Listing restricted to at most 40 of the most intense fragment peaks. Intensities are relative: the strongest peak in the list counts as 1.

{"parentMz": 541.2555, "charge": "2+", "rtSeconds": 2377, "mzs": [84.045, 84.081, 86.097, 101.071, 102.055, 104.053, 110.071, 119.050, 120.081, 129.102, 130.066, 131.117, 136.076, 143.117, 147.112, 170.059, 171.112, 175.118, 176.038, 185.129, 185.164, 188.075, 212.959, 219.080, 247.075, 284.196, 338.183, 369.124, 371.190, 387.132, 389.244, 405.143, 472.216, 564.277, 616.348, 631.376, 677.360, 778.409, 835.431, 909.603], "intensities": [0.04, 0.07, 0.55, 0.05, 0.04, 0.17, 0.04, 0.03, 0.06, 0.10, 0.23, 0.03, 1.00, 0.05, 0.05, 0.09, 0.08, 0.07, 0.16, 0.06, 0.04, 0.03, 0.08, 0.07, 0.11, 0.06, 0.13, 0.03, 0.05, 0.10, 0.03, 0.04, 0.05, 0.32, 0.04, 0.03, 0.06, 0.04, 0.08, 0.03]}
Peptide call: (+27.99)-M(+15.99)AGTLPEYR (90%)
Mods: formylation on the N-terminus and oxidation on M1; Calculated monoisotopic mass: 1080.4910 Da; Matched intensity: 67%; Precursor neutral mass: 1080.496 Da
Fragment annotation: {"y1": 175.118, "y2": 338.183, "y4": 564.277, "y5": 677.360, "y6": 778.409, "y7": 835.431, "b1": 176.038, "b2": 247.075, "b4": 405.143, "b4-18": 387.132, "a2": 219.080, "immonium E-18": 84.045, "immonium L/I": 86.097, "immonium E": 102.055, "immonium M": 104.053, "immonium Y": 136.076}

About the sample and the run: Taxonomy: Bos taurus. Sample conditions: strain: German Holstein; material: kidney cortex and medulla; medium: total mixed ration, 15% crude protein. Cleaved with trypsin. Note that the instrument was Q Exactive HF.